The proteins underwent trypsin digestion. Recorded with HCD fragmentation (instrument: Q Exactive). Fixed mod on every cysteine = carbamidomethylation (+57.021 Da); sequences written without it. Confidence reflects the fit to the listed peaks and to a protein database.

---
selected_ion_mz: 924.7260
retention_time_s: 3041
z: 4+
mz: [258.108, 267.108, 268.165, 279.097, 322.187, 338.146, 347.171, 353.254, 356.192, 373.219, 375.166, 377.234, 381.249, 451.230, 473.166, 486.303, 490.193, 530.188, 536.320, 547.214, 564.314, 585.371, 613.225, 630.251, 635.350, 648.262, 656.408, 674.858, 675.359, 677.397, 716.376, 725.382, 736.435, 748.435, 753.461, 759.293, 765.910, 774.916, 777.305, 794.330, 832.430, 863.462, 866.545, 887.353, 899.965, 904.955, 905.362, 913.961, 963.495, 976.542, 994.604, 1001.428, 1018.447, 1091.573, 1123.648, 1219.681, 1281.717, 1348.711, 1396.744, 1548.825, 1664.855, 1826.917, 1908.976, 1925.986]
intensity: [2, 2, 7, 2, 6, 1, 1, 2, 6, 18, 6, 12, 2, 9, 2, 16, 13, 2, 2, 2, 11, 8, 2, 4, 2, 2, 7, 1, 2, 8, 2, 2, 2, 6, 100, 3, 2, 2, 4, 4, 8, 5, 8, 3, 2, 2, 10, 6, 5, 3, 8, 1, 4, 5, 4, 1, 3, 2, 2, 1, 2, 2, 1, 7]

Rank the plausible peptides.
1. IAHELLADLDKETVDYVPNYDGTEQIPAVLPTR, confident

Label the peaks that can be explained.
int EQ	258.108
int HE	267.108
int PAV	268.165
int DY	279.097
b3	322.187
int AHE	338.146
y3-NH3	356.192
y3	373.219
int PNY	375.166
y7^2	377.234
int IPAV	381.249
b4	451.230
y4	486.303
int PNYD	490.193
a5	536.320
int PNYDG	547.214
b5	564.314
y5	585.371
int PNYDGT	648.262
y6	656.408
b12^2	674.858
b12^2+i	675.359
b6	677.397
b13-H2O^2	716.376
b13^2	725.382
y7-NH3	736.435
b7	748.435
y7	753.461
b14-H2O^2	765.910
b14^2	774.916
b15^2	832.430
b8	863.462
y8	866.545
b16-H2O^2	904.955
b16^2	913.961
b17^2	963.495
b9	976.542
y9	994.604
b10	1091.573
y10	1123.648
y12	1281.717
b12	1348.711
y13	1396.744
b14	1548.825
b16	1826.917
b17	1925.986

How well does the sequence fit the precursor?
+0.5 ppm, based on a calculated m/z of 924.7255.

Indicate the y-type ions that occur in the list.
y3, y4, y5, y6, y7, y8, y9, y10, y12 and y13.